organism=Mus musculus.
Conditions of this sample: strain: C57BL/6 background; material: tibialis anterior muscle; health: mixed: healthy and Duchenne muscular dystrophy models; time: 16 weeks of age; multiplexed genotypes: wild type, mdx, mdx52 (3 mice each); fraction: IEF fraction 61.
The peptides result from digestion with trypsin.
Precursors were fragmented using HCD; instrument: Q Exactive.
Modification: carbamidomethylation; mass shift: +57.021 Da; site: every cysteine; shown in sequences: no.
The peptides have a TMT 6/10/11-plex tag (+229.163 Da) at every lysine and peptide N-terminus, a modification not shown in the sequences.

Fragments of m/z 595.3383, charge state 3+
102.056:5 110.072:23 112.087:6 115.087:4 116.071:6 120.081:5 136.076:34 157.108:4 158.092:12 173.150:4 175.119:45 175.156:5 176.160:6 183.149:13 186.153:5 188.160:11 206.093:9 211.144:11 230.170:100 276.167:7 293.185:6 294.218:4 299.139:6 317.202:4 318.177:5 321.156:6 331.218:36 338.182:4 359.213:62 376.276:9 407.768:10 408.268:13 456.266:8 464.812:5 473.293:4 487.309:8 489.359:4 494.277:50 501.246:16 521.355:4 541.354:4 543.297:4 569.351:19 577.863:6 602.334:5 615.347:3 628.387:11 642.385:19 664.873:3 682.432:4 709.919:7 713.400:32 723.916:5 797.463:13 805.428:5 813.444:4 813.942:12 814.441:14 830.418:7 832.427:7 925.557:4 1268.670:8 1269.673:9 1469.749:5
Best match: EPLIDKEYYR 0.99
Monoisotopic mass: 1782.9922 Da
Intensity explained: 68%
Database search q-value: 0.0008
Taxon: Mus musculus
Peak assignments:
y1	175.119
y2	338.182
y3	501.246
y5^2	494.277
y8^2	664.873
y9^2	713.400
b1	359.213
b2	456.266
b3	569.351
b4	682.432
b5	797.463
b6^2	577.863
b7^2	642.385
b8^2	723.916
y1-H2O	157.108
y1-NH3	158.092
y2-NH3	321.156
a1	331.218
a3	541.354
PL-CO internal	183.149
PL internal	211.144
DK internal	473.293
KE internal	487.309
DKE internal	602.334
PLIDKE internal	925.557
E immonium	102.056
R-NH3 immonium	112.087
Y immonium	136.076
intact tag	230.170